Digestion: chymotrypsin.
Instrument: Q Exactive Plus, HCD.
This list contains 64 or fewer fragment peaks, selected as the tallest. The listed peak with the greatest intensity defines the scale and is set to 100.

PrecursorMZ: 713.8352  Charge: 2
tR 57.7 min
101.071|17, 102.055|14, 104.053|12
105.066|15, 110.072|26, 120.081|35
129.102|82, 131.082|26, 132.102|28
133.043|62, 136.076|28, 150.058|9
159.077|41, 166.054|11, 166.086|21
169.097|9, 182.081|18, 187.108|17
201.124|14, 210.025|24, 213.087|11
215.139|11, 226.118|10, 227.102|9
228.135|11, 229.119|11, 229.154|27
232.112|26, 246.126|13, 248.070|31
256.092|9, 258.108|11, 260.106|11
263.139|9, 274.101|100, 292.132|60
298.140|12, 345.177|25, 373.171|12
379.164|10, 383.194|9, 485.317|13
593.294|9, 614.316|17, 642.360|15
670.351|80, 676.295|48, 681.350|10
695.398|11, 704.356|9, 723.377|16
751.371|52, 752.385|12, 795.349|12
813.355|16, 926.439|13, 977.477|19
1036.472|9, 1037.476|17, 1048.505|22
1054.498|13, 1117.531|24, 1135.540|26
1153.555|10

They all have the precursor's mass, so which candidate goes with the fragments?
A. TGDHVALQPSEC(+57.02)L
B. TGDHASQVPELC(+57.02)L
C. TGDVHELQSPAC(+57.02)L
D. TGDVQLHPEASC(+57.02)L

It's D: TGDVQLHPEASC(+57.02)L. The matched b and y ions number 6 for A, 6 for B, 8 for C and 15 for D.

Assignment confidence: secure
Interpreted peaks: 132.102 = y1; 292.132 = y2; 379.164 = y3; 676.295 = y6; 813.355 = y7; 926.439 = y8; 1054.498 = y9; 159.077 = b2; 274.101 = b3; 373.171 = b4; 614.316 = b6; 751.371 = b7; 977.477 = b9; 1048.505 = b10; 1135.540 = b11; 795.349 = y7-H2O; 1037.476 = y9-NH3; 256.092 = b3-H2O; 1117.531 = b11-H2O; 131.082 = a2; 345.177 = a4; 723.377 = a7; 227.102 = int PE; 228.135 = int VQ; 248.070 = int SC(+57.02); 298.140 = int PEA; 101.071 = imm(Q); 102.055 = imm(E); 110.072 = imm(H); 133.043 = imm(C(cam))